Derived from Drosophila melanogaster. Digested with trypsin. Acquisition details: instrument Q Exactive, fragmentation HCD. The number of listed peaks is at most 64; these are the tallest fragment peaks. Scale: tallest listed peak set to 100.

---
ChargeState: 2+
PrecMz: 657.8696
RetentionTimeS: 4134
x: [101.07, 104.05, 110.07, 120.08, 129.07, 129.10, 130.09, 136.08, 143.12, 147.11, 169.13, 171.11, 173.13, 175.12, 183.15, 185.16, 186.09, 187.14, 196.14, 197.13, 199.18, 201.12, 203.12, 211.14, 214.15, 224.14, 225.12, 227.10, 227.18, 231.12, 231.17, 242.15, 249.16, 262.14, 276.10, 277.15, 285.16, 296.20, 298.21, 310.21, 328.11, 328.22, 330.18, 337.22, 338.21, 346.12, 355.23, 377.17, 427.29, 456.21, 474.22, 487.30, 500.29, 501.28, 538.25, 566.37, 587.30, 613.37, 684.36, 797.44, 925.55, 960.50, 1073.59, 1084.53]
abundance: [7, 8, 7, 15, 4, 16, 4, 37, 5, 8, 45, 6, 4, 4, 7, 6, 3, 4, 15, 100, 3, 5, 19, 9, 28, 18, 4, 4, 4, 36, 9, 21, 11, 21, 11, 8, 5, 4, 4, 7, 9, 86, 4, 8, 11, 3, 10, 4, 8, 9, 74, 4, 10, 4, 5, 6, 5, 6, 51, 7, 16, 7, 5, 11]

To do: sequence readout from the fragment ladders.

The 2+ precursor ion, m/z 657.8696, has neutral mass 1313.725 Da.

y series, C-terminal residue first, counted from water plus a proton (19.018):
y1 147.11: +128.09 = K
y2 262.14: +115.03 = D
y3 377.17: +115.03 = D
y4 474.22: +97.05 = P
y5 587.30: +113.08 = L/I
y6 684.36: +97.06 = P
y7 797.44: +113.08 = L/I
y8 960.50: +163.06 = Y
y9 1073.59: +113.09 = L/I
Intact peptide (MH+) less the final y ion: 241.14 = a gap, perhaps L/I + Q

b ions in order from the N-terminus, measured from a proton (1.007):
b2 242.15: +241.14 = a gap, perhaps L/I + Q
b3 355.23: +113.08 = L/I

These steps get as far as [241.14]LYLPLPDDK, leaving the gaps open. Any L could be I.

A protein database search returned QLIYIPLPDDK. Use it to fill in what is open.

241.14 = QL (calculated 241.143)
Its calculated mass is 1313.723 Da, and the precursor gives 1313.725.

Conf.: almost certain
Ions assigned:
101.07,a1
129.10,y1-H2O
130.09,y1-NH3
136.08,immonium Y
147.11,y1
183.15,internal-IP-CO
199.18,internal-LI-CO
211.14,internal-IP
214.15,a2
224.14,b2-H2O
225.12,b2-NH3
227.18,internal-LI
242.15,b2
249.16,internal-IY-CO
262.14,y2
277.15,internal-IY
328.11,internal-PDD
337.22,b3-H2O
338.21,b3-NH3
355.23,b3
377.17,y3
456.21,y4-H2O
474.22,y4
500.29,b4-H2O
538.25,internal-PLPDD
587.30,y5
613.37,b5-H2O
684.36,y6
797.44,y7
960.50,y8
1073.59,y9